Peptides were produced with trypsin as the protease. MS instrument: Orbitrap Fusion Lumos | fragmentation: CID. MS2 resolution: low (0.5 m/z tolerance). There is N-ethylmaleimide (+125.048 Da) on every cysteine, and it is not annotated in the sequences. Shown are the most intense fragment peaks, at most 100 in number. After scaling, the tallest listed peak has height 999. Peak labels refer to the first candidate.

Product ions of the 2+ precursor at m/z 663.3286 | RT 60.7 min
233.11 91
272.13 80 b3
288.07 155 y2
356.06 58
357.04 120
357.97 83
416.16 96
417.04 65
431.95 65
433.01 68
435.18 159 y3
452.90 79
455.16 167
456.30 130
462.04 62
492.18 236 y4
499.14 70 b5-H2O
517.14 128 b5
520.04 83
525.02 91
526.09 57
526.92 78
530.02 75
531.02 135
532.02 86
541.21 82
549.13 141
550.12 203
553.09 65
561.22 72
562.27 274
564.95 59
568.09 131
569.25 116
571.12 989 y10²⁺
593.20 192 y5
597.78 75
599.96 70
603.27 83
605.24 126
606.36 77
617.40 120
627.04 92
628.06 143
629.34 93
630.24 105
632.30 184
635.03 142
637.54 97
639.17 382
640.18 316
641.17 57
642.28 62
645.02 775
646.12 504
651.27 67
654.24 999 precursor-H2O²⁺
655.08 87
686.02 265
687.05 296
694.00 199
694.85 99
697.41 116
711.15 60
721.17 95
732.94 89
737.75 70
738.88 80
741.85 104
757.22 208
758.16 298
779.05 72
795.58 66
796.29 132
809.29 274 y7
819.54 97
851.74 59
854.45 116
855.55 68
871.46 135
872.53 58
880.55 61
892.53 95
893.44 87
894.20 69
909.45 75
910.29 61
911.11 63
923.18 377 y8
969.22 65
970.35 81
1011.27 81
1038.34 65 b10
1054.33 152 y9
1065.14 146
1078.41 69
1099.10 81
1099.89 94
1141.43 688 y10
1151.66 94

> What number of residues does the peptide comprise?
12 residues.

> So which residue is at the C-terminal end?
The residue is arginine (R).

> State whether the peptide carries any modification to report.
No, nothing to report.

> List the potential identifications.
AISMNDTTGFLR
Estimated confidence: 0.99
Next best: none in contention

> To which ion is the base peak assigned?
m/z 654.24 = precursor-H2O²⁺; the whole peptide after loss of water.

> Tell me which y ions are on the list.
y2, y3, y4, y5, y7, y8, y9 and y10.